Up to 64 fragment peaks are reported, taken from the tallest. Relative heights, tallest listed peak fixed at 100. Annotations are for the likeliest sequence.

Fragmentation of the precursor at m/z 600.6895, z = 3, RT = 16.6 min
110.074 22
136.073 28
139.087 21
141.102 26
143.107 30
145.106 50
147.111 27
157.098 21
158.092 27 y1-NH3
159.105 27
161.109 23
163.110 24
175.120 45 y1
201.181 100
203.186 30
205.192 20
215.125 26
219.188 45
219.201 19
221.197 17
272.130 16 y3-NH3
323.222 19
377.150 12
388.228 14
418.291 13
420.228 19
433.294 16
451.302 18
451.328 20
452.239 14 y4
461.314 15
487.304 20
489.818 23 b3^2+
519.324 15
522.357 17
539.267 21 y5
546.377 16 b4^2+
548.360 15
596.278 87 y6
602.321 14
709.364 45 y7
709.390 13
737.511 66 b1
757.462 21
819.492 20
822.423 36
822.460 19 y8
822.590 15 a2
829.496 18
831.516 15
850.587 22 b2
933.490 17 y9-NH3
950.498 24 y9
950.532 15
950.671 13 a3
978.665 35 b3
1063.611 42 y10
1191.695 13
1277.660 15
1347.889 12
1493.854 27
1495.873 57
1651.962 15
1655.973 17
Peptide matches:
- [+304.2054]-K[+304.2054]IQIIGSYGGR (99%)
Modifications: an iTRAQ 8-plex tag on the N-terminus and an iTRAQ 8-plex tag on K1 | Mass error: -22.9 ppm | Cleavages seen: 8 of 10 | Precursor neutral mass: 1799.047 Da | Order taken from the database: Y8-G10

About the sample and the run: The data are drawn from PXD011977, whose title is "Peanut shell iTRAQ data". This sample is of Arachis hypogaea origin. Recorded for this sample: run type: fraction series; material: shell; extract: high-pH reversed-phase peptide fraction; itraq channels: mixed treatment conditions. The peptides result from digestion with trypsin. Which instrument? TripleTOF 5600.